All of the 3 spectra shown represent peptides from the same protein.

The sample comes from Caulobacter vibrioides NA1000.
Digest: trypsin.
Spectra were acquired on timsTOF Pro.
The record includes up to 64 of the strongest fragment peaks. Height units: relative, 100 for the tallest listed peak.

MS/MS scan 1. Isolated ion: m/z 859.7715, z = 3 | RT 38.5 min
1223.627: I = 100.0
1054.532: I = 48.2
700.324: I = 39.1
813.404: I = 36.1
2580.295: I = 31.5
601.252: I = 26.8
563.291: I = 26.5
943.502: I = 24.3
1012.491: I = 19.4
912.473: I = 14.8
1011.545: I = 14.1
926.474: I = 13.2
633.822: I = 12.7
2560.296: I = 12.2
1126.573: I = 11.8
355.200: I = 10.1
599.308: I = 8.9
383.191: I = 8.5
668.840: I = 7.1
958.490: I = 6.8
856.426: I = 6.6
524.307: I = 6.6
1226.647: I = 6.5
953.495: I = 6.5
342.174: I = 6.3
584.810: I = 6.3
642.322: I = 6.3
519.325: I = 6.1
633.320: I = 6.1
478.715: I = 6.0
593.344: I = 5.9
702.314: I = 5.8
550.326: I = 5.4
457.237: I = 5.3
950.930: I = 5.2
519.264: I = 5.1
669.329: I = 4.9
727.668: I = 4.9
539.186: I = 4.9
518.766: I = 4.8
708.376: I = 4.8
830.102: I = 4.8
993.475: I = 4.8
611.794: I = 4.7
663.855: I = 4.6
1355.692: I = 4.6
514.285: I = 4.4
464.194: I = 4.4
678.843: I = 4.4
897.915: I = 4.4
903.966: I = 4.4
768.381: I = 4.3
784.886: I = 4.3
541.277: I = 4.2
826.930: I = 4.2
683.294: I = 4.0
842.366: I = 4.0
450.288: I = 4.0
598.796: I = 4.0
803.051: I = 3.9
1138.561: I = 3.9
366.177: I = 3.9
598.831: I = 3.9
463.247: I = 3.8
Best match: IGLTAHDFAQAASAPDVVLVHC[Carbamidomethyl]ER
Confidence in the match: secure, 99%
Next best: none close
Explained peaks: y3 = 464.194, y4 = 601.252, y5 = 700.324, y6 = 813.404, y7 = 912.473, y8 = 1011.545, y9 = 1126.573, y10 = 1223.627, b6 = 593.344, b7 = 708.376, b9 = 926.474, b10 = 1054.532, b11++ = 563.291, b13++ = 642.322, y5-NH3 = 683.294, y21-H2O++ = 1138.561, b10-H2O++ = 518.766, b10-NH3++ = 519.264, b13-H2O++ = 633.320, b13-NH3++ = 633.822, b14-H2O++ = 668.840, b14-NH3++ = 669.329, internal-APDV = 383.191, internal-PDVVL = 524.307

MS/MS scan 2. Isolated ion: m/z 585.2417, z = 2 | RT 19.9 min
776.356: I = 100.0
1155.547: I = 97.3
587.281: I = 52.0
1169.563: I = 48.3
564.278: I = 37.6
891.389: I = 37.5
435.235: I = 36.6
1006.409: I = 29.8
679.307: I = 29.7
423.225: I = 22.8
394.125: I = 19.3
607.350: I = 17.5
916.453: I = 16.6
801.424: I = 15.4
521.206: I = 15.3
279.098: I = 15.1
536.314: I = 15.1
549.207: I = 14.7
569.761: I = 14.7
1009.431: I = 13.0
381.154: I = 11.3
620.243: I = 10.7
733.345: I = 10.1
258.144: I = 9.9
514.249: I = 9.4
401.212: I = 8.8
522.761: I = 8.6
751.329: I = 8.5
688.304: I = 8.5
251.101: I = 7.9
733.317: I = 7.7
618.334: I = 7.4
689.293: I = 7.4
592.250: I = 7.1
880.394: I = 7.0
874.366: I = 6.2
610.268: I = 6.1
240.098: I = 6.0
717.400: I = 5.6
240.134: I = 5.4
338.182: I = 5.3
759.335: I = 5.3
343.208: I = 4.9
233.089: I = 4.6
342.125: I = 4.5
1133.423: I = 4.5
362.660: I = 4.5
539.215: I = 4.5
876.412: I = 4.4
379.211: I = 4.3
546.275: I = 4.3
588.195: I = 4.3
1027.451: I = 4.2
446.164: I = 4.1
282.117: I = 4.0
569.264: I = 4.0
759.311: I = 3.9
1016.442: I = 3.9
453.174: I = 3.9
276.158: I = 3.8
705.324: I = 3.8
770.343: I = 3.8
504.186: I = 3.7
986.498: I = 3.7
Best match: YDDPDEPYR
Confidence in the match: secure, 99%
Next best: none close
Explained peaks: y2 = 338.182, y3 = 435.235, y4 = 564.278, y5 = 679.307, y6 = 776.356, y7 = 891.389, y8 = 1006.409, b2 = 279.098, b3 = 394.125, y6-NH3 = 759.335, y7-NH3 = 874.366, b5-H2O = 588.195, a2 = 251.101

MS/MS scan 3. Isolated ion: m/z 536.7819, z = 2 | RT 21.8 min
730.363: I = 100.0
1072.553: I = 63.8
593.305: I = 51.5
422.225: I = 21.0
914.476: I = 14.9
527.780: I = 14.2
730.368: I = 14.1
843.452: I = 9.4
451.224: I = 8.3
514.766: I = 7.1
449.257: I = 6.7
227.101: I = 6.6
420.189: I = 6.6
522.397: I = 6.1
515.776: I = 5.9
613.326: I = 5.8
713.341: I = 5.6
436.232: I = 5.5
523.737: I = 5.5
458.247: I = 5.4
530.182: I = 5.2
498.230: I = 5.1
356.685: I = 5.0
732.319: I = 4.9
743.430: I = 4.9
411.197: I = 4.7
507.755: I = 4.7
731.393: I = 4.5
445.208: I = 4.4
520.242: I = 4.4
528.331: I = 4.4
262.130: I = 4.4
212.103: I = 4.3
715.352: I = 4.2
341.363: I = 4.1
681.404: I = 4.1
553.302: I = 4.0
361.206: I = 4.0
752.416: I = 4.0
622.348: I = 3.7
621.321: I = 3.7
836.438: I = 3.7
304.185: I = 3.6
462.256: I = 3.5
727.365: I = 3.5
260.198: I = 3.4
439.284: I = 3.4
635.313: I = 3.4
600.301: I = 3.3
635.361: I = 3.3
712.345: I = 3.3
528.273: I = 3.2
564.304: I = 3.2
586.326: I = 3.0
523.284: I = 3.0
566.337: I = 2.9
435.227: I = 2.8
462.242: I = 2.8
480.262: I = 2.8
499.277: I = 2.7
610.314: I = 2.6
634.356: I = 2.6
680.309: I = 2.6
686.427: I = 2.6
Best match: GTAIHAAFER
Confidence in the match: secure, 99%
Next best: none close
Explained peaks: y3 = 451.224, y5 = 593.305, y6 = 730.363, y7 = 843.452, y7++ = 422.225, y8 = 914.476, b5 = 480.262, y6-H2O = 712.345, y6-NH3 = 713.341, y6-H2O++ = 356.685, b3-H2O = 212.103, b5-H2O = 462.242, precursor-H2O++ = 527.780, precursor-NH3++ = 528.273, precursor = 1072.553

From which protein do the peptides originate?
ATP-dependent nuclease subunit B AddB (addB, A0A0H3CC48).

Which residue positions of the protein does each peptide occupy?
IGLTAHDFAQAASAPDVVLVHCER (633-656), GTAIHAAFER (759-768), YDDPDEPYR (954-962).

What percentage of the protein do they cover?
A total of 43 of 996 residues (4%).